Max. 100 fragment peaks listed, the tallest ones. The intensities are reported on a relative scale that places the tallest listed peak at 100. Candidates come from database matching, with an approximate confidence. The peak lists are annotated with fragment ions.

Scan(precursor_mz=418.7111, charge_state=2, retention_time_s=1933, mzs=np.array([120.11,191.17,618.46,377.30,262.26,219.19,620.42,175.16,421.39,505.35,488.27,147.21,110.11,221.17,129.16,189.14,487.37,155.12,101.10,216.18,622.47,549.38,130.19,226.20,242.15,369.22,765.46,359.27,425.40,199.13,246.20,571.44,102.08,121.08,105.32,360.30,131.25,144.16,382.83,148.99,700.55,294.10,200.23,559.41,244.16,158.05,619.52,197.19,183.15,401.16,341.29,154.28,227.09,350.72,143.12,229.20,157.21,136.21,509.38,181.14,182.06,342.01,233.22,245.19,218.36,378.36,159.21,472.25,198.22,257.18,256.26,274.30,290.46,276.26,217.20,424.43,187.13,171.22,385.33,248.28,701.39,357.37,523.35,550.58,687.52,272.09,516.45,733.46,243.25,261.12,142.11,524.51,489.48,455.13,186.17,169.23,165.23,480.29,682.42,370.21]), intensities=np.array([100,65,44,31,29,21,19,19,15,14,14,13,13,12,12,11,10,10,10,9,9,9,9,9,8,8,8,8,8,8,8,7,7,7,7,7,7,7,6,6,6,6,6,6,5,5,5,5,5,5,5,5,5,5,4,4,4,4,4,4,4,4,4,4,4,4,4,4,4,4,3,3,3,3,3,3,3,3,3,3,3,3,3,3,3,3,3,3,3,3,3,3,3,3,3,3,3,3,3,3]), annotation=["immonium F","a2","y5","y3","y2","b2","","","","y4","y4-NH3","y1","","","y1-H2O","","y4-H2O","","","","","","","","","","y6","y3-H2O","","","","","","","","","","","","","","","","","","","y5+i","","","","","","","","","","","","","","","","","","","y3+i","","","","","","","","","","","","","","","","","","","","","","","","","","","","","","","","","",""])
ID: AFLQDDK (prob. 0.99)
Modifications: none
Molecular formula: C37H57N9O13
Error: +0.1 ppm
Matched intensity: 44%
Bonds covered: 6 of 6
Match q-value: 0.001
Protein match: DNA-directed RNA polymerase subunit beta (rpoB, Q9RVV9)
Location: 35-41
Organism: Deinococcus radiodurans
Order not fixed by the main ion series: none

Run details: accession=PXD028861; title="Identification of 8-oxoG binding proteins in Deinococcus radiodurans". The specimen is from Deinococcus radiodurans R1 = ATCC 13939 = DSM 20539. Lysates were pulled down with biotinylated 8-oxoG or unmodified 24-mer RNA on streptavidin beads and eluted with high salt. The eluate was run briefly into SDS-PAGE and digested with trypsin in-gel. LC-MS/MS on Orbitrap, with Sequest HT spectral counting. Experimental condition: strain: R1 (ATCC 13939); material: whole-cell lysate; genotype: wild type; treatment: 8-oxoG-modified RNA bait; medium: TGY; time: harvested at OD600 0.8; extract: RNA affinity pull-down eluate. Proteins were cut into peptides with trypsin. Acquired with HCD fragmentation. Fragments were measured at unit resolution, so match them within 0.5 m/z.